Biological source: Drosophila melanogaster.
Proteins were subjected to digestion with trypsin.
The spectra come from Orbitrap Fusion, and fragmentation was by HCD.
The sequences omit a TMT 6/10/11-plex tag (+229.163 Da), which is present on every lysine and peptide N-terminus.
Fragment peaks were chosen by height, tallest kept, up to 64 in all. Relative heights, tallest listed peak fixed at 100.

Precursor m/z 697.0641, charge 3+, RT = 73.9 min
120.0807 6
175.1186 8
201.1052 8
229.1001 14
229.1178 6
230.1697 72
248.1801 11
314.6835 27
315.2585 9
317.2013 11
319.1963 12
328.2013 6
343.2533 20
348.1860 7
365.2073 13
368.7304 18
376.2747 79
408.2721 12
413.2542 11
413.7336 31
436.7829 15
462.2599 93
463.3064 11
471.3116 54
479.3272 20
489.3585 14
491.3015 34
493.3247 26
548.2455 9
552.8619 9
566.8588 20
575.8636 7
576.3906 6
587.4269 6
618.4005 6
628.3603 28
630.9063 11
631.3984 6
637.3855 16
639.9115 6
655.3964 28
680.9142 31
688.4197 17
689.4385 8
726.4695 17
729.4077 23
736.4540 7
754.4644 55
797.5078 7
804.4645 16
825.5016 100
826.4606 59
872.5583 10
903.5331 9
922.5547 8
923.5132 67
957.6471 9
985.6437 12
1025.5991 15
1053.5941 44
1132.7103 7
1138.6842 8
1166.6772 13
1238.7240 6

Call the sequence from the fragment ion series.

The precursor m/z of 697.0641 at charge 3+ translates to a neutral mass of 2088.170 Da.

Stepping through the y ions from the C-terminus, beginning from water plus a proton (19.018):
y1 376.2747: +357.2569 = K(+229.16)
y2 491.3015: +115.0268 = D
y3 628.3603: +137.0588 = H
y4 729.4077: +101.0474 = T
y5 826.4606: +97.0529 = P
y6 923.5132: +97.0526 = P
Remaining mass between the last y ion and MH+: 1165.66 = a gap that this step does not resolve

b series, N-terminal end first, starting from the mass of a proton (1.007):
b1 343.2533: +342.2460 = L/I with the terminal +229.16
b2 471.3116: +128.0583 = Q
b4 655.3964: +184.0848 = possibly P + S (order not shown)
b5 754.4644: +99.0680 = V
b6 825.5016: +71.0372 = A
b7 922.5547: +97.0531 = P
b8 1053.5941: +131.0394 = M
b9 1166.6772: +113.0831 = L/I

Sequence with mass gaps: LQ<184.0848>VAPMLPPTHDK. I and L are not distinguished.

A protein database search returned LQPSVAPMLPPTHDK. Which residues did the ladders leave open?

Gap 184.0848 -> PS (184.085)
Total: 2088.181 Da calculated, 2088.170 Da from the precursor.

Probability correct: 0.99
Ions assigned:
- 201.1052: internal PM-CO
- 229.1001: internal PM
- 230.1697: intact tag
- 314.6835: y3++
- 315.2585: a1
- 343.2533: b1
- 365.2073: y4++
- 376.2747: y1
- 413.7336: y5++
- 462.2599: y6++
- 471.3116: b2
- 491.3015: y2
- 548.2455: internal PPTHD
- 628.3603: y3
- 637.3855: b4-H2O
- 655.3964: b4
- 726.4695: a5
- 729.4077: y4
- 736.4540: b5-H2O
- 754.4644: b5
- 797.5078: a6
- 825.5016: b6
- 826.4606: y5
- 922.5547: b7
- 923.5132: y6
- 1025.5991: a8
- 1053.5941: b8
- 1138.6842: a9
- 1166.6772: b9